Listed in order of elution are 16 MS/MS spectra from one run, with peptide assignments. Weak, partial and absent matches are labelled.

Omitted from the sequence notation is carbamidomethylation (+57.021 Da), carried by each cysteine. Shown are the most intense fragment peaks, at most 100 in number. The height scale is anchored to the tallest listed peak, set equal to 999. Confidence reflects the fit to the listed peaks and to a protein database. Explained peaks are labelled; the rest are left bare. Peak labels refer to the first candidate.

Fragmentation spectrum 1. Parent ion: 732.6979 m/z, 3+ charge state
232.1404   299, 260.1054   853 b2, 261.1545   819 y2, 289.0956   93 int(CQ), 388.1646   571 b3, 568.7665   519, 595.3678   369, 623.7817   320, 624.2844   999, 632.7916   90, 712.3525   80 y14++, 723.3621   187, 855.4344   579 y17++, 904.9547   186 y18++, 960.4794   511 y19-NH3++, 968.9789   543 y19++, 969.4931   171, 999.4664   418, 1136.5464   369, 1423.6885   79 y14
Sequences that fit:
* VCQVTGKGPVTGNNISHAN(deam)NK	0.60
* VCQVTGKGPVTGN(deam)NISHANNK	0.10
* VCQVTGKGPVTGNNISHANN(deam)K	0.10
* VCQVTGKGPVTGNN(deam)ISHANNK	0.05
Positional isomers that this scan does not fully resolve.

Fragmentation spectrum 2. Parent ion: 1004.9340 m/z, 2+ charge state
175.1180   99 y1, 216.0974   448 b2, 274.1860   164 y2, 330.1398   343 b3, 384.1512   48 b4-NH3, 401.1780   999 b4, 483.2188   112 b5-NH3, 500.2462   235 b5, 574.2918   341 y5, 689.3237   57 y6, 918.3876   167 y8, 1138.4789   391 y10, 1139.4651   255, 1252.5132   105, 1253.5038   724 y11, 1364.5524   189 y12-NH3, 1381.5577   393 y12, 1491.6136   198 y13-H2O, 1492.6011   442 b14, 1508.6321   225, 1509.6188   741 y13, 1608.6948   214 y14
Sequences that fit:
* TNNAVQQN(deam)GYNDDGNEVR	0.95

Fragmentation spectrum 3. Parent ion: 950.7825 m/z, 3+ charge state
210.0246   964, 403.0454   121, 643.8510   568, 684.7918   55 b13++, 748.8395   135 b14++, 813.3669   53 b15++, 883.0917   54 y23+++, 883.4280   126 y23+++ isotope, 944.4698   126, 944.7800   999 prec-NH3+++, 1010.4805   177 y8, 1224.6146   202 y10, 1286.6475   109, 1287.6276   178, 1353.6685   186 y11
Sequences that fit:
* SDNATTRAEGNHNKETLNYTQSELR via the M+1 peak	0.60

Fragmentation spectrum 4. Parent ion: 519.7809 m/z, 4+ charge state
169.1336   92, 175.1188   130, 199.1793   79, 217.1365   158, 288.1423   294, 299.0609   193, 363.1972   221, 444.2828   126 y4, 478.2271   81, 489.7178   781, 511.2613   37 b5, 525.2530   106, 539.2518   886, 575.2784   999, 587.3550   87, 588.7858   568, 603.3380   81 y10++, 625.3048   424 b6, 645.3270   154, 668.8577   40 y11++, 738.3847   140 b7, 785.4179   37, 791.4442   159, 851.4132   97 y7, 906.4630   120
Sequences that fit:
* GARPENLMLLKEDYPSLK via the M+2 peak	0.90

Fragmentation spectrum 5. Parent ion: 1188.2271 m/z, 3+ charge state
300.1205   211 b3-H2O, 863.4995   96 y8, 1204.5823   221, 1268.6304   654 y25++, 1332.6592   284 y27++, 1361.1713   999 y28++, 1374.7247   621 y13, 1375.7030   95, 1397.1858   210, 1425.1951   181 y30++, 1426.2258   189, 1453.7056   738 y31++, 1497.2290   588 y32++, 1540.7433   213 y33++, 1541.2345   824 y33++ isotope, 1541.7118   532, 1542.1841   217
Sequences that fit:
* ESTYSSGGAGGAGATTSDASVTRDPEIGDINVGVAYK via the M+2 peak	0.60
* ESTYSSGGAGGAGASTSDATVTRDPEIGDINVGVAYK via the M+2 peak	0.30
More than one peptide fits the precursor and some of the fragments.

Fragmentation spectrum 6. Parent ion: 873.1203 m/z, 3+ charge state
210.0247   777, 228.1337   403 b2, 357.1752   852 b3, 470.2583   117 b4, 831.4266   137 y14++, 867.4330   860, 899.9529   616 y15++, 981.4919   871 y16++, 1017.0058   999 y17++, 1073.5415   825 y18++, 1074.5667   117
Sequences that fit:
* LNELLAYHTGQDLETIKRDTER via the M+2 peak	0.90

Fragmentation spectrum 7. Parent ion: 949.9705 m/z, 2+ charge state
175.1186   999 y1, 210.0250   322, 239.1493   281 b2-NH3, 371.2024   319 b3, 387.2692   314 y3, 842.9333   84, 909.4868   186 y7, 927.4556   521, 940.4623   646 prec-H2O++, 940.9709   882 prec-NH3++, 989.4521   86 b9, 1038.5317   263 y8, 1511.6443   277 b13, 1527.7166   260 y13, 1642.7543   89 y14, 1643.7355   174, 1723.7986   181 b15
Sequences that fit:
* VRDASTTEEIYMDVIR via the M+1 peak	0.45
* VRDASTTEEVYMEVIR via the M+1 peak	0.45
More than one peptide fits the precursor and some of the fragments.

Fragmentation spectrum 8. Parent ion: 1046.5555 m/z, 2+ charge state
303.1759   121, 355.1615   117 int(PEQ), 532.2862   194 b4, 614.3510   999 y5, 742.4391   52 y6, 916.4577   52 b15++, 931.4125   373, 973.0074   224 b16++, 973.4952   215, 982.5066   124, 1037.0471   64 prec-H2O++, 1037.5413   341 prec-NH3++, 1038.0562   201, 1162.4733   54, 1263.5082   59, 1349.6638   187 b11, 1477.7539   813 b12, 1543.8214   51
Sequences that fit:
* LRFDFSHFEAVKPEQIK via the M+1 peak	0.45
* LRFDFSHFEAVKPEQLK via the M+1 peak	0.45
These differ only by I and L, which have the same mass.

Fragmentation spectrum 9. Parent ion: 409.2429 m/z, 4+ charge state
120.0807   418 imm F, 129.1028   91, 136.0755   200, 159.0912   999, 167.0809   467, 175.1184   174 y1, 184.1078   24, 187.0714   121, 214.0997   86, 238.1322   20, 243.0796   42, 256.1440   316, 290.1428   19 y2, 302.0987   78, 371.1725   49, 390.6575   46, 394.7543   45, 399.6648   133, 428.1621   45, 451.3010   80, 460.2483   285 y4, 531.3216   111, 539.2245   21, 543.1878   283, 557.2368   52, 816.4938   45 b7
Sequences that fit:
* FKDKLAIIPFGLDR via the M+1 peak	0.75

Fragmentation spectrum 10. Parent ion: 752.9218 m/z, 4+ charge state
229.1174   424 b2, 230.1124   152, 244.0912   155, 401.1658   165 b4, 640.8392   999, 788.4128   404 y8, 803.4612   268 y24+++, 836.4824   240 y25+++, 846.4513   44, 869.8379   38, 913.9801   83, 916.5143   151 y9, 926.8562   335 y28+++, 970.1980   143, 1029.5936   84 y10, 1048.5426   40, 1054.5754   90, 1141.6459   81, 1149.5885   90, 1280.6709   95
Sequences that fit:
* VEGDVVGAYLHGNKIGAVVVLKGGDVELAK via the M+2 peak	0.60

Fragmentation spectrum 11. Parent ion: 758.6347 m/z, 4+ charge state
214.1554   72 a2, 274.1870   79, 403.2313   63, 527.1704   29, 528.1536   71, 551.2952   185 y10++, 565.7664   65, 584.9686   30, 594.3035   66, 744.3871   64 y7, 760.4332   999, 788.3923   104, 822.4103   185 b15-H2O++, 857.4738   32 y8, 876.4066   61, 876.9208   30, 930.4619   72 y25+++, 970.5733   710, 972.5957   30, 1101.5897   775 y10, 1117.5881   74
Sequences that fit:
* QLGEQLPYRFVGGESHMPFIDTVQGPK via the M+1 peak	0.60

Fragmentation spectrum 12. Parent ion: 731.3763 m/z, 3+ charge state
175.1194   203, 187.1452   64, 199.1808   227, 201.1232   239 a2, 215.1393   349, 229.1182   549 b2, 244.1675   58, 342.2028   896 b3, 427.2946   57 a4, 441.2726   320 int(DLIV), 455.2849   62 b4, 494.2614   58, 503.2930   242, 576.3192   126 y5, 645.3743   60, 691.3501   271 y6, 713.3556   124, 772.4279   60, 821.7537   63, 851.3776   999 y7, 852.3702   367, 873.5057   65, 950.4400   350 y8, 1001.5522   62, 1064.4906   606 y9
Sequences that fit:
* IDLIVTTTGNVNVCDANMLK via the M+1 peak	0.90

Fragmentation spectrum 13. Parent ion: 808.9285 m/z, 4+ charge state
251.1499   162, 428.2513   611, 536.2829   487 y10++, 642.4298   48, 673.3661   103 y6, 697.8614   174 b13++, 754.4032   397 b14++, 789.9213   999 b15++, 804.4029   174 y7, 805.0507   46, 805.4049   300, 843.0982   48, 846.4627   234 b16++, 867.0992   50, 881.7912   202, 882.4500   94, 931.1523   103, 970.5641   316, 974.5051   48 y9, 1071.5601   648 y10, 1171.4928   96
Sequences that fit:
* LSAHDLRPAQFSALAIIDQNPGLMQADLAR	0.85
* LSAHDLRPAQFSALAVIEQNPGLMQADLAR	0.05
More than one peptide fits the precursor and some of the fragments.

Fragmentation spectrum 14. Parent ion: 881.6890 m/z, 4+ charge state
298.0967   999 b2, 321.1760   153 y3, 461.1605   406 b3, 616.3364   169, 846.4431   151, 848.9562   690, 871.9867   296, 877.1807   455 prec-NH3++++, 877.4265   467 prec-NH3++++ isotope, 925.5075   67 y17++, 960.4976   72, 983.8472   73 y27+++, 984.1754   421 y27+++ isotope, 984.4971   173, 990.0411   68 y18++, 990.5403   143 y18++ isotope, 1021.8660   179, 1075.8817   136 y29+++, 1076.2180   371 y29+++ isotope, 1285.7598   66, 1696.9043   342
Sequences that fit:
* CHYLANIDGSEFHELSANLRAETTLFIVSSK via the M+1 peak	0.55

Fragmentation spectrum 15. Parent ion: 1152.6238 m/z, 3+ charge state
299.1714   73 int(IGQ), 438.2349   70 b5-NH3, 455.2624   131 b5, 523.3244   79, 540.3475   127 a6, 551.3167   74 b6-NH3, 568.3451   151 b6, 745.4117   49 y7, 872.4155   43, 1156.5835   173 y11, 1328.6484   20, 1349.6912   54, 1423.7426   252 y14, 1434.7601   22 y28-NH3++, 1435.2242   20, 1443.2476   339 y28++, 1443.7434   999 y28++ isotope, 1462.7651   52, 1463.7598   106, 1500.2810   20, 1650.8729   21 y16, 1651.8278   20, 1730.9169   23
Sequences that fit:
* VGIGQIPGGFGLDIDLHINLPGLPQADAEGLVEK via the M+3 peak	0.50
* VGIGQIPGGFGLDIDLHIN(deam)LPGLPQADAEGLVEK via the M+2 peak	0.10
Either deamidation, or the instrument picked a heavier isotope.

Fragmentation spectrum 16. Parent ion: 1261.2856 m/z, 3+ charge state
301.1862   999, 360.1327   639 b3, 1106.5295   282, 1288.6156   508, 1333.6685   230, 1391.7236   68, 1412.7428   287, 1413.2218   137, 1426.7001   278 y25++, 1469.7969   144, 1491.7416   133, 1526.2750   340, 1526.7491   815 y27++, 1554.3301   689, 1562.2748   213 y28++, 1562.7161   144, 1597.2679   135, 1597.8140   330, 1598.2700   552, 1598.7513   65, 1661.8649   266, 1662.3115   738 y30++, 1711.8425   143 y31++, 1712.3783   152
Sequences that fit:
* NNMVEAAAEASEELMN(deam)KYLEGEELSVEEIKAALR	0.60

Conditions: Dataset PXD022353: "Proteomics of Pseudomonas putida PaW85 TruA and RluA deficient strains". The analysed material came from Pseudomonas putida KT2440. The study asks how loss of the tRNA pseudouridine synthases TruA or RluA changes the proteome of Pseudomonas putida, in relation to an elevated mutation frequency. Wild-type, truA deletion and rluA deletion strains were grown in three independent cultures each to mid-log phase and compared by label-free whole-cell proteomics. Sample conditions: strain: PaW85 (KT2440 isogenic); material: whole cells; genotype: truA deletion; medium: M9 glucose + casamino acids; time: mid-log phase. Peptides were generated by digestion with trypsin. The measurements were made on LTQ Orbitrap XL.